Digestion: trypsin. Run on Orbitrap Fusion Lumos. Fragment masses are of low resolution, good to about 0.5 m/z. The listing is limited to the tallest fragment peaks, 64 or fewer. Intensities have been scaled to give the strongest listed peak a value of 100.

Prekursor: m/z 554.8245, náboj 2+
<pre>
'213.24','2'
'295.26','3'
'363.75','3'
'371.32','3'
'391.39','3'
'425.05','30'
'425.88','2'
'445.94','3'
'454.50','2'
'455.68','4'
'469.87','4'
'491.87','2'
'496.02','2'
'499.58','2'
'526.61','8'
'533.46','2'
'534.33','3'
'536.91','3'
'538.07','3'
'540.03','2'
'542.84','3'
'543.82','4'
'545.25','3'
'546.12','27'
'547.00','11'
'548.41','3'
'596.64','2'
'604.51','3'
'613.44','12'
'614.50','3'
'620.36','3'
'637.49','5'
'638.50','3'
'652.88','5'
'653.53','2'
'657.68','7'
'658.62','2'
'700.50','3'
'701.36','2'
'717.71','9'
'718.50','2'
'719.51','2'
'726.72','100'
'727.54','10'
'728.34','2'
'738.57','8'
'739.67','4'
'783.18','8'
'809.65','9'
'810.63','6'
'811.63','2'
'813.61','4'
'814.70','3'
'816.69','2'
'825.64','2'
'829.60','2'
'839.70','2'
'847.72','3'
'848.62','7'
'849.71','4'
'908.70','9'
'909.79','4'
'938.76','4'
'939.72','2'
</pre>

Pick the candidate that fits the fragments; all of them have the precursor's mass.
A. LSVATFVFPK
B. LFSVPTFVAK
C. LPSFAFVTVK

The answer is A.

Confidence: confident, 99%
Ion assignments: 546.12 parent-H2O 2+, 908.70 y8, 809.65 y7, 738.57 y6, 810.63 y7 isotope, 637.49 y5, 909.79 y8 isotope, 739.67 y6 isotope, 700.50 b7-H2O, 391.39 y3, 371.32 b4, 847.72 b8-H2O, 701.36 b7-H2O isotope